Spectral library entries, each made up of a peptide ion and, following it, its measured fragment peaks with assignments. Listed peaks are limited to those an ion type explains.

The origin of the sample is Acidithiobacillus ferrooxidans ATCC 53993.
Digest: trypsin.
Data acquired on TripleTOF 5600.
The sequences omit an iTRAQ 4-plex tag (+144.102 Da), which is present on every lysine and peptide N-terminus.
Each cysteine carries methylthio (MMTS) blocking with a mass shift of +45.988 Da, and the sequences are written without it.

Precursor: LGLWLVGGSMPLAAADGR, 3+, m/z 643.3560
175.118 [18] y1 / 232.140 [50] y2 / 282.176 [20] int(PLA) / 315.212 [19] b2 / 330.142 [12] y3-NH3 / 400.306 [45] a3 /
428.293 [83] b3 / 489.234 [21] y5 / 560.271 [49] y6 / 614.372 [74] b4 / 673.354 [28] y7 / 727.458 [89] b5 /
770.401 [100] y8 / 826.535 [27] b6 / 940.553 [11] b8 / 1009.593 [15] b9-H2O / 1102.531 [22] y12
Assignment confidence: very high, 99%

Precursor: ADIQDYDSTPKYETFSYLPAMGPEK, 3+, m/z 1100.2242
145.111 [7] intact tag / 216.149 [7] b1 / 291.215 [21] y1 / 331.173 [79] b2 / 416.262 [8] a3 / 420.260 [7] y2 /
444.258 [26] b3 / 517.307 [36] y3 / 572.317 [25] b4 / 574.334 [55] y4 / 583.254 [5] int(PAMGPE) / 687.344 [42] b5 /
705.369 [30] y5 / 776.413 [13] y6 / 850.409 [12] b6 / 855.461 [5] y7-H2O / 873.457 [100] y7 / 965.426 [23] b7 /
1034.451 [5] b8-H2O / 1052.485 [8] b8 / 1132.575 [7] y9-NH3 / 1135.515 [10] b9-H2O / 1149.597 [11] y9 / 1153.532 [10] b9 /
1167.600 [8] y18(2+) / 1236.637 [13] y10 / 1383.735 [9] y11 / 1484.750 [11] y12 / 1522.756 [10] b11 / 1613.807 [7] y13 /
1776.889 [5] y14 / 1814.889 [10] b13 / 2131.999 [19] b16-H2O / 2146.109 [13] y16 / 2150.052 [9] b16 / 2295.052 [11] b17-H2O /
2426.188 [8] b18 / 2612.269 [8] y20 / 2727.288 [7] y21
Assignment confidence: very high, 99%